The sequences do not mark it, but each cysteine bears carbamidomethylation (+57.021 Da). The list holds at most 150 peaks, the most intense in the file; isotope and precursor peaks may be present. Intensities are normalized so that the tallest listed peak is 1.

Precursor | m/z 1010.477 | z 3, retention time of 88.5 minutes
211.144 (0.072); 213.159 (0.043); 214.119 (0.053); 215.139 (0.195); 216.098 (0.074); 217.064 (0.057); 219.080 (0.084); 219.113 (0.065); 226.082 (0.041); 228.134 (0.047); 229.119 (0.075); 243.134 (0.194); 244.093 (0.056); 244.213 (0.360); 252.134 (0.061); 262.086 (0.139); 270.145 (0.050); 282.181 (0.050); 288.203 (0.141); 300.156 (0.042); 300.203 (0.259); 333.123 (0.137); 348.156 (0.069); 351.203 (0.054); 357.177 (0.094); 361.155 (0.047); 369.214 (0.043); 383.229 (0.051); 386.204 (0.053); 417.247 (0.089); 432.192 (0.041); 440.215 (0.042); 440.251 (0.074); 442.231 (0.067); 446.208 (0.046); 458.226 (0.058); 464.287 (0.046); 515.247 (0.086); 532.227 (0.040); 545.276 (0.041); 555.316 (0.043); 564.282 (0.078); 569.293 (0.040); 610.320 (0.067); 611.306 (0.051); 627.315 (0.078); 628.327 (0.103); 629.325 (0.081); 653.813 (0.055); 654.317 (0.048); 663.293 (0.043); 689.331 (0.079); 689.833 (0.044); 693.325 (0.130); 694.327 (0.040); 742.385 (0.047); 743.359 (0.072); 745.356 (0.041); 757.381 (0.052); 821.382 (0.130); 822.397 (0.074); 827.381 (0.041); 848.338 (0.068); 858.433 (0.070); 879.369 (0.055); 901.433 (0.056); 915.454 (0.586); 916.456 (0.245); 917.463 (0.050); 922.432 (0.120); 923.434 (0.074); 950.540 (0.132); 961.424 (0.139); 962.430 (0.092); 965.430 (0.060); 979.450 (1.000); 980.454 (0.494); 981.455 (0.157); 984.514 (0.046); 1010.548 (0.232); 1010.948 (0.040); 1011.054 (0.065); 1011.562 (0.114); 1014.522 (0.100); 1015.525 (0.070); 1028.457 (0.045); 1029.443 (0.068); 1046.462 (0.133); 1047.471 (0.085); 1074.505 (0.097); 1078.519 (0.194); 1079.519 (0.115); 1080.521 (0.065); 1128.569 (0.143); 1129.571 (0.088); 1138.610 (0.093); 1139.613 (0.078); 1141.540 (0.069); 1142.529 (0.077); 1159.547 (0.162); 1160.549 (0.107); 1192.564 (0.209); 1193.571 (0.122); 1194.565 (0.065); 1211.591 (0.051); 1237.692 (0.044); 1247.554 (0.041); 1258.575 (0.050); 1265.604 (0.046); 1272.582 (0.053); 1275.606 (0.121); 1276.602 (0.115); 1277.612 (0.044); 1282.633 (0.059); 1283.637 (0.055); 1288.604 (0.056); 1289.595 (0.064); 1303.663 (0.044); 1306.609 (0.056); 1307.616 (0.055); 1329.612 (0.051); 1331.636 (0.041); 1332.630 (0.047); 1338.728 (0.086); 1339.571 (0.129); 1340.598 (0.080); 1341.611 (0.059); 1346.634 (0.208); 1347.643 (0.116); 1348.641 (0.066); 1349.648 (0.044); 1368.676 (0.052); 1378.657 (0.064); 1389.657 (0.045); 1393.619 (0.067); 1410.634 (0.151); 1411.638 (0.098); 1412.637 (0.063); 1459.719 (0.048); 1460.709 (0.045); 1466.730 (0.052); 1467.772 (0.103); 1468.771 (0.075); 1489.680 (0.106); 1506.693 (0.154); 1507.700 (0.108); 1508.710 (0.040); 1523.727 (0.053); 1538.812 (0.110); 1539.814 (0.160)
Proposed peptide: LENTGLDTSDLFAEIAM[Oxidation]NVGTQEM[Oxidation]ELR (99%)
Share of listed intensity explained: 65%
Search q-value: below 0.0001
Species: Entamoeba histolytica
Measured neutral mass: 3028.409 Da
Identified fragments: int NV at 214.119; a(2) at 215.139; int NT at 216.098; int AM[Oxidation] at 219.080; int FA at 219.113; int EN-H2O at 226.082; int LD at 229.119; b(2) at 243.134; int EN at 244.093; int M[Oxidation]N at 262.086; y(2) at 288.203; int AM[Oxidation]N at 333.123; int FAE at 348.156; b(3) at 357.177; int M[Oxidation]NV at 361.155; int NTGL at 386.204; y(3) at 417.247; int AM[Oxidation]NV at 432.192; b(4)-H2O at 440.215; int IAM[Oxidation]N at 446.208; b(4) at 458.226; b(5) at 515.247; y(4) at 564.282; b(6)-H2O at 610.320; b(6)-NH3 at 611.306; b(6) at 628.327; y(5)-CH4SO at 629.325; y(5) at 693.325; y(5) M+1 at 694.327; b(7) at 743.359; y(6)-CH4SO at 757.381; y(6) at 821.382; b(8)-NH3 at 827.381; y(7)-CH4SO at 858.433; y(8)-CH4SO at 915.454; y(8)-CH4SO M+1 at 916.456; y(8)-CH4SO M+2 at 917.463; y(7) at 922.432; y(7) M+1 at 923.434; y(8) at 979.450; y(8) M+1 at 980.454; y(8) M+2 at 981.455; y(9)-CH4SO at 1014.522; y(9)-CH4SO M+1 at 1015.525; b(10)-H2O at 1028.457; b(10)-NH3 at 1029.443; b(10) at 1046.462; b(10) M+1 at 1047.471; y(9) at 1078.519; y(9) M+1 at 1079.519; y(9) M+2 at 1080.521; y(10)-CH4SO at 1128.569; y(10)-CH4SO M+1 at 1129.571; b(11)-H2O at 1141.540; b(11)-NH3 at 1142.529; b(11) at 1159.547; b(11) M+1 at 1160.549; y(10) at 1192.564; y(10) M+1 at 1193.571; y(10) M+2 at 1194.565; y(11)-CH4SO at 1275.606; y(11)-CH4SO M+1 at 1276.602; y(11)-CH4SO M+2 at 1277.612; b(12)-H2O at 1288.604; b(12)-NH3 at 1289.595; b(12) at 1306.609; b(12) M+1 at 1307.616; y(12)-CH4SO at 1346.634; y(12)-CH4SO M+1 at 1347.643; y(12)-CH4SO M+2 at 1348.641; y(12)-CH4SO M+3 at 1349.648; y(12)-NH3 at 1393.619; y(12) at 1410.634; y(12) M+1 at 1411.638; y(12) M+2 at 1412.637; y(13)-CH4SO at 1459.719; b(14)-NH3 at 1489.680; b(14) at 1506.693; b(14) M+1 at 1507.700; b(14) M+2 at 1508.710; y(13) at 1523.727
Probable second peptide in the scan: IPATVAETVSTPLLGFFEK, 2+, precursor 1010.55. Ions: b(2) at 211.144; b(3) at 282.181; b(4) at 383.229; y(5) at 627.315; y(8) at 950.540; y(10) at 1138.610; y(12) at 1338.728; y(13) at 1467.772; y(14) at 1538.812

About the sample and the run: Organism of origin: Entamoeba histolytica HM-1:IMSS. Sample conditions: strain: HM-1:IMSS; material: trophozoites; genotype: empty vector (pEhEx-HA mock); treatment: DSP crosslinking; medium: BIS medium; extract: anti-HA co-immunoprecipitation eluate. For digestion, trypsin was used. Acquisition was done on Orbitrap Fusion Lumos.